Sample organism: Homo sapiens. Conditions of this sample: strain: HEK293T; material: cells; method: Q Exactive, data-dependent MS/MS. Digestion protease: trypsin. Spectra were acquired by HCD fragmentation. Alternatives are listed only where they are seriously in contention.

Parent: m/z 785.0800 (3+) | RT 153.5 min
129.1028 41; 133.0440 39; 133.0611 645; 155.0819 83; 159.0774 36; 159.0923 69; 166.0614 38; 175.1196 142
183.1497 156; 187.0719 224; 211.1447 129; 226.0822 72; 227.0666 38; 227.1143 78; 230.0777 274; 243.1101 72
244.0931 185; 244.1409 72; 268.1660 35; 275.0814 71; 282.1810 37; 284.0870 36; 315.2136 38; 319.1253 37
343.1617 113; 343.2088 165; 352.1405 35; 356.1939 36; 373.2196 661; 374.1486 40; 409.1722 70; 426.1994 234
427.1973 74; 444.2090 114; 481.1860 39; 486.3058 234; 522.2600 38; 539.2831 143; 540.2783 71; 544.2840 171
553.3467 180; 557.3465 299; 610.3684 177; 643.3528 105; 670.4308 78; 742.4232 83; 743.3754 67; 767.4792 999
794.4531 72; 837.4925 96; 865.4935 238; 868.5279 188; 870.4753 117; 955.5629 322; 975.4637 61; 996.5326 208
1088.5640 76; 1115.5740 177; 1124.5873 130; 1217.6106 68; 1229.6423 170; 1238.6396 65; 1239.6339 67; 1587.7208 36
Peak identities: 175.1196 y1 +R; 373.2196 y3 +PT; 486.3058 y4 +L; 557.3465 y5 +A; 670.4308 y6 +L; 767.4792 y7 +P; 868.5279 y8 +T; 955.5629 y9 +S; 1229.6423 y11 +NC[+57.0215]; 244.1409 b2 +SR; 343.2088 b3 +V; 553.3467 b5 +PL; 610.3684 b6 +G; 794.4531 b8 +PS; 865.4935 b9 +A; 996.5326 b10 +M; 1124.5873 b11 +Q; 1238.6396 b12 +N; 356.1939 y3-NH3; 227.1143 b2-NH3; 315.2136 a3; 837.4925 a9; 155.0819 int. GP; 159.0774 int. SA; 183.1497 int. PL-CO; 211.1447 int. PL; 243.1101 int. QN; 268.1660 int. PLG; 275.0814 int. NC[+57.0215]; 282.1810 int. PLA; 374.1486 int. MQN; 133.0440 C(cam) immonium; 1239.6339 b12 13C
Ranked matches: {"SRVPLGPSAMQNC[+57.0215]STPLALPTR": "secure"}
Formula: C99H169N31O31S2; Monoisotopic mass: 2352.2042 Da; From protein: Kinesin-like protein KIF18B (KIF18B, Q86Y91); Protein positions: 697-718; Organism: Homo sapiens